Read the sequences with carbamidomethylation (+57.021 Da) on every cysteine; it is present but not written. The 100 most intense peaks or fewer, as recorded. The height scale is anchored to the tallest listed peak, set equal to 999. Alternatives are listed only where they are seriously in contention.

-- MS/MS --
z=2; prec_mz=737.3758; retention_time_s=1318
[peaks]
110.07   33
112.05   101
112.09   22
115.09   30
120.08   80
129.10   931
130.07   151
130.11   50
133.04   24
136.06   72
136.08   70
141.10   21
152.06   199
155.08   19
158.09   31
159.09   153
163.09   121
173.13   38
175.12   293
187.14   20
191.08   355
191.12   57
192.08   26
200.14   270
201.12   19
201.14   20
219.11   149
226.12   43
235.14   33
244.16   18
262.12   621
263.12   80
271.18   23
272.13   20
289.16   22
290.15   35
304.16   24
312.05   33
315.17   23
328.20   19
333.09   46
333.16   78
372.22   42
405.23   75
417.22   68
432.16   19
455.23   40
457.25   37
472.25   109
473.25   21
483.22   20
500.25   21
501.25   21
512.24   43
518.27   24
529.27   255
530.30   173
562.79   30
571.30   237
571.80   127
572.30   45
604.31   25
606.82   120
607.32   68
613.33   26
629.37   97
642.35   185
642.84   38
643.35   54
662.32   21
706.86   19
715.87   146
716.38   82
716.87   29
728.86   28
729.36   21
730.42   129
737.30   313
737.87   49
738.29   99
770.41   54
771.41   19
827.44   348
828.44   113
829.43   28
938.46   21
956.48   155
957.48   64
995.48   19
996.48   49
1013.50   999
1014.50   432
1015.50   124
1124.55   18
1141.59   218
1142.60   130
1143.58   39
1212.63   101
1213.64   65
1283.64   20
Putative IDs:
  [Carbamyl]-FAAKGEGQLGPAER: 99%
PTMs: carbamylation on the N-terminus
Molecular formula: C63H100N20O21
Calculated monoisotopic mass: 1472.7372 Da
From protein: Elongation factor 2 (EEF2, P13639)
Ions assigned: 1013.50 = y10+ | 262.12 = b2+ | 1014.50 = y10+ isotope | 191.08 = b1+ | 827.44 = y8+ | 175.12 = y1+ | 200.14 = int(AK) | 529.27 = y5+ | 571.30 = y11++ | 1141.59 = y11+ | 642.35 = y6+ | 956.48 = y9+ | 1142.60 = y11+ isotope | 571.80 = y11++ isotope | 1015.50 = y10+ 2nd isotope | 163.09 = a1+ | 606.82 = y12++ | 828.44 = y8+ isotope | 472.25 = y4+ | 1212.63 = y12+ | 263.12 = b2+ isotope | 120.08 = imm(F) | 333.16 = b3+ | 607.32 = y12++ isotope | 1213.64 = y12+ isotope | 957.48 = y9+ isotope | 643.35 = y6+ isotope | 770.41 = y7+ | 996.48 = y10-NH3+ | 572.30 = y11++ 2nd isotope | 226.12 = int(GPA) | 512.24 = y5-NH3+ | 455.23 = y4-NH3+ | 158.09 = y1-NH3+ | 562.79 = y11-NH3++ | 728.86 = precursor-NH3++ | 192.08 = b1+ isotope | 304.16 = y2+ | 518.27 = b5+ | 271.18 = int(AAK) | 315.17 = int(KGE) | 112.09 = imm(R-NH3) | 501.25 = b5-NH3+ | 938.46 = y9-H2O+ | 473.25 = y4+ isotope | 201.14 = int(AK) isotope | 155.08 = int(GP) | 995.48 = y10-H2O+ | 328.20 = int(AAKG)

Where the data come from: This one is from Homo sapiens. Sample details: material: lung tissue; clinical group: lung squamous cell carcinoma tumor; method: label-free LC-MS/MS, Q Exactive, basic reversed-phase fractionation; fraction: bRPLC fraction 05. Protease used: trypsin. Note that fragmentation was by HCD.